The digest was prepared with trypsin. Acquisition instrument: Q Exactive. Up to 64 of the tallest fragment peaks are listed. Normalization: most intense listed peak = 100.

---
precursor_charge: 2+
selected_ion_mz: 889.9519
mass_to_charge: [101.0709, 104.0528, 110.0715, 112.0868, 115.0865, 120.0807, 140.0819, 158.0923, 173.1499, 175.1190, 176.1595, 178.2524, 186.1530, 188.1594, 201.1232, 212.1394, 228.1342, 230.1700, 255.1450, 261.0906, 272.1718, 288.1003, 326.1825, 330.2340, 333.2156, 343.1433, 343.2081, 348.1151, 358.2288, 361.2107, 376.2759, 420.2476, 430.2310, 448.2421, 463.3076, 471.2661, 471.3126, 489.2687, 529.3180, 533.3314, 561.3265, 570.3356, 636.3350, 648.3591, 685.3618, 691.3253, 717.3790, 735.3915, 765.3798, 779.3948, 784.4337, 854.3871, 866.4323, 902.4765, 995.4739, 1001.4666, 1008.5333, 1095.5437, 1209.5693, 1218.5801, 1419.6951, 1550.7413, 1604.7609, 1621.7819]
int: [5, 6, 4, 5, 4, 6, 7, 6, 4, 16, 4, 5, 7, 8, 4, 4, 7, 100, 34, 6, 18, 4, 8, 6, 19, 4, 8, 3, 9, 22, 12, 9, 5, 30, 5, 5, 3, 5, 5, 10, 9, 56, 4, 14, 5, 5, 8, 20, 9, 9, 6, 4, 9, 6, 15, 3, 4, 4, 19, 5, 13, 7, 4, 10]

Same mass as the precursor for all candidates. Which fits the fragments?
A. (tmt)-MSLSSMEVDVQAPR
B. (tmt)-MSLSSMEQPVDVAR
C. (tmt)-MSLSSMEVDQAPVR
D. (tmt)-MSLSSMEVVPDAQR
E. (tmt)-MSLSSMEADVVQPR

Candidate A: (tmt)-MSLSSMEVDVQAPR.

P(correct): 0.99
Assignments:
* 101.07 = imm. Q
* 104.05 = imm. M
* 112.09 = imm. R-NH3
* 158.09 = y1-NH3
* 175.12 = y1
* 201.12 = internal SL
* 228.13 = internal VQ
* 230.17 = whole tag
* 255.15 = y2-NH3
* 261.09 = internal ME
* 272.17 = y2
* 326.18 = y3-NH3
* 333.22 = a1
* 343.21 = y3
* 361.21 = b1
* 420.25 = a2
* 430.23 = b2-H2O
* 448.24 = b2
* 471.27 = y4
* 533.33 = a3
* 561.33 = b3
* 570.34 = y5
* 648.36 = b4
* 685.36 = y6
* 717.38 = b5-H2O
* 735.39 = b5
* 784.43 = y7
* 866.43 = b6
* 995.47 = b7
* 1209.57 = b9
* 1218.58 = y11